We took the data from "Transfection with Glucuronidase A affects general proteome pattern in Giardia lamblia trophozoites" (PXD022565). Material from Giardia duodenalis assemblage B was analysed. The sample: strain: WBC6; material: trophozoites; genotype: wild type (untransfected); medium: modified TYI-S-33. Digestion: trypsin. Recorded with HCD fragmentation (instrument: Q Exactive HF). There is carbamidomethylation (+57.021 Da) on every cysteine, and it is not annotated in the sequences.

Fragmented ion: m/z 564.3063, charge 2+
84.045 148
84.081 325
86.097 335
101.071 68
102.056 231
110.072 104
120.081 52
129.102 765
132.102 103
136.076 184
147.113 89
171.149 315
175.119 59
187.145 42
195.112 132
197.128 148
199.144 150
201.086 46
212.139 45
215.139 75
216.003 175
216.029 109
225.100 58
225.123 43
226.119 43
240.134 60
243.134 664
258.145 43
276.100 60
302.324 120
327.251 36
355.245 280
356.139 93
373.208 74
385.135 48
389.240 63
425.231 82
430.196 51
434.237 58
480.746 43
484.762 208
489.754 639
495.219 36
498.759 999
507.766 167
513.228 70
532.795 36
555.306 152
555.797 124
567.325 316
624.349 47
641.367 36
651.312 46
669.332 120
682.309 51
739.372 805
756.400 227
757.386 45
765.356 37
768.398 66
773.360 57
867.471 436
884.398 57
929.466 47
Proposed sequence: VVRPDGDKEL
Match confidence: confident
Lower-ranked matches: none close
Modified residues: none
Formula: C48H82N14O17
Error: -0.2 ppm
Backbone bonds with an ion: 7 of 9
Precursor neutral mass: 1126.598 Da
Peak assignments: 84.045: imm E-H2O, 84.081: imm K-NH3, 86.097: imm L/I, 102.056: imm E, 132.102: y1, 171.149: a2, 199.144: b2, 240.134: internal KE-H2O, 243.134: y2-H2O, 258.145: internal KE, 327.251: a3, 355.245: b3, 385.135: internal PDGD, 389.240: y3, 425.231: b8-H2O(2+), 430.196: internal GDKE, 434.237: b8(2+), 489.754: b9-H2O(2+), 498.759: b9(2+), 513.228: internal PDGDK, 555.306: precursor-H2O(2+), 555.797: precursor-NH3(2+), 567.325: b5, 624.349: b6, 739.372: b7, 773.360: y7, 867.471: b8, 929.466: y8